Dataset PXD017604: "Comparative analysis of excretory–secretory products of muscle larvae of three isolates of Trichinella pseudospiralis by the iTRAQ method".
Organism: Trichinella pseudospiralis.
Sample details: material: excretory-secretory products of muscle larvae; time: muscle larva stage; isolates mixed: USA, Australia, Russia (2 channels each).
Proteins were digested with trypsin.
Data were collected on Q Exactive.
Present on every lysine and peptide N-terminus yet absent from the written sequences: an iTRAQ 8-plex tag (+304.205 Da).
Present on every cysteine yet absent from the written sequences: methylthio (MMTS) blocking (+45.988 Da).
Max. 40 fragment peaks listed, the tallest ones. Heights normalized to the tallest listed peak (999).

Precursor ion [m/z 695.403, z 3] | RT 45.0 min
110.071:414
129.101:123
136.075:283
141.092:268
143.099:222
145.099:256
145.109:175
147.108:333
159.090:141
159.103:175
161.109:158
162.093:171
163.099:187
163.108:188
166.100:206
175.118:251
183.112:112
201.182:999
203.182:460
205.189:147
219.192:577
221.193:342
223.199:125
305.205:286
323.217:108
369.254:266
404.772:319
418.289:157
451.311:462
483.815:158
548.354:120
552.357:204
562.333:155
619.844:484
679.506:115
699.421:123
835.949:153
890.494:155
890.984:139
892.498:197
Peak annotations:
- 451.311: y1 +K
- 552.357: y2 +T
- 699.421: y3 +F
- 369.254: b1++ +K
- 404.772: b2++ +A
- 562.333: b4++ +WE
- 619.844: b5++ +D
- 159.090: imm(W)
- 305.205: intact tag
Call: KAWEDFFTK, 0.99
Mods: only the fixed ones; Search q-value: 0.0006; Protein match: Myoglobin (GLBB, A0A0V1HP80); Protein positions: 129-137; Taxon: Trichinella pseudospiralis; Measured neutral mass: 2083.187 Da